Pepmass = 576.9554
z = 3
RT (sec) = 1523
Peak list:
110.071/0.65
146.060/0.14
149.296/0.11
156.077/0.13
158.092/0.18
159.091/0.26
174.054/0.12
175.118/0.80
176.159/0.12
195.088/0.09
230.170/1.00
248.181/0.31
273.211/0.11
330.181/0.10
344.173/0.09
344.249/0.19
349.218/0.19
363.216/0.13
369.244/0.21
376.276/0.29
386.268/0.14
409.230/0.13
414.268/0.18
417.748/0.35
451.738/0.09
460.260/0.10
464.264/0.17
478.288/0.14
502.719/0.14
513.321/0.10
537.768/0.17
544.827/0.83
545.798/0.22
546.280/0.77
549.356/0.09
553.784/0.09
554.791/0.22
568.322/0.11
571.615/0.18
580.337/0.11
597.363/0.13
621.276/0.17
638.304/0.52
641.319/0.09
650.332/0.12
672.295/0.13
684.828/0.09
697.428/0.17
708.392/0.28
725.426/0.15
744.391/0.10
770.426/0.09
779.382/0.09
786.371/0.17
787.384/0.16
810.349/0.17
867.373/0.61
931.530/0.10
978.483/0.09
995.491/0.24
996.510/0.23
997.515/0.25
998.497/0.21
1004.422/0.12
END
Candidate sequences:
  (tmt)-RPGGQHGGDW(kyn)SWR: 90%
Error: +0.0 ppm
Bonds covered: 9 of 12
Precursor neutral mass: 1727.844 Da
Order taken from the database: P2-G4, G8-D9
Fragment annotation: 110.07 -> imm. H; 158.09 -> y1-17; 159.09 -> imm. W; 175.12 -> y1; 195.09 -> int. HG; 230.17 -> intact tag; 344.17 -> y2-17; 363.22 -> b5(2+); 386.27 -> b1; 451.74 -> b7-17(2+); 460.26 -> b7(2+); 502.72 -> y8(2+); 537.77 -> b9-17(2+); 546.28 -> b9(2+); 580.34 -> b4-17; 597.36 -> b4; 621.28 -> y4-17; 638.30 -> y4; 641.32 -> b10(2+); 672.30 -> y12(2+); 684.83 -> b11(2+); 697.43 -> a5; 708.39 -> b5-17; 725.43 -> b5; 810.35 -> y6; 867.37 -> y7; 1004.42 -> y8

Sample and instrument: The study covers Homo sapiens and Mus musculus. Sample details: method: TMT isobaric labelling, high pH reversed-phase fractionation, nanoLC-MS/MS DDA; fraction: fraction 10. The proteins were cleaved with trypsin. Fragmentation technique: HCD.